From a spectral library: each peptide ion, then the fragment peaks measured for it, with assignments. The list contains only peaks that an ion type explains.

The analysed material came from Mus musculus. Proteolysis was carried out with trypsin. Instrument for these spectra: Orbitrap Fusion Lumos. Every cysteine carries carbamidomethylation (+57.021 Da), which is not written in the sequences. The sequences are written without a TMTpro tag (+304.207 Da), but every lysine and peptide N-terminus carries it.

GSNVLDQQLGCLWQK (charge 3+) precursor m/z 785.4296
m=159.091 i=14 <W immonium>
m=305.213 i=49 <tag ion>
m=362.235 i=7 <b1+>
m=451.319 i=100 <y1+>
m=562.350 i=15 <y2-NH3+>
m=563.309 i=24 <b3+>
m=579.377 i=19 <y2+>
m=634.382 i=7 <a4+>
m=662.378 i=33 <b4+>
m=765.456 i=10 <y3+>
m=775.461 i=16 <b5+>
m=890.487 i=20 <b6+>
m=1095.583 i=8 <y6+>
Assignment confidence: 0.99

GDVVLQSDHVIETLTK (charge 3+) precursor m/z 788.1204
m=110.071 i=85 <H immonium>
m=209.139 i=9 <internal-HV-CO>
m=215.139 i=5 <internal-TL>
m=237.134 i=8 <internal-HV>
m=242.149 i=9 <internal-LQ>
m=305.214 i=36 <tag ion>
m=340.124 i=9 <internal-SDH>
m=352.161 i=5 <internal-DHV>
m=451.319 i=55 <y1+>
m=477.262 i=39 <b2+>
m=552.367 i=44 <y2+>
m=576.330 i=53 <b3+>
m=647.403 i=6 <a4+>
m=665.450 i=17 <y3+>
m=675.398 i=99 <b4+>
m=766.495 i=8 <y4+>
m=782.449 i=4 <p-NH3+++>
m=895.539 i=23 <y5+>
m=916.539 i=20 <b6+>
m=1008.625 i=19 <y6+>
m=1118.599 i=100 <b8+>
m=1227.663 i=45 <a9+>
m=1255.659 i=66 <b9+>
m=1354.727 i=28 <b10+>
Assignment confidence: 0.99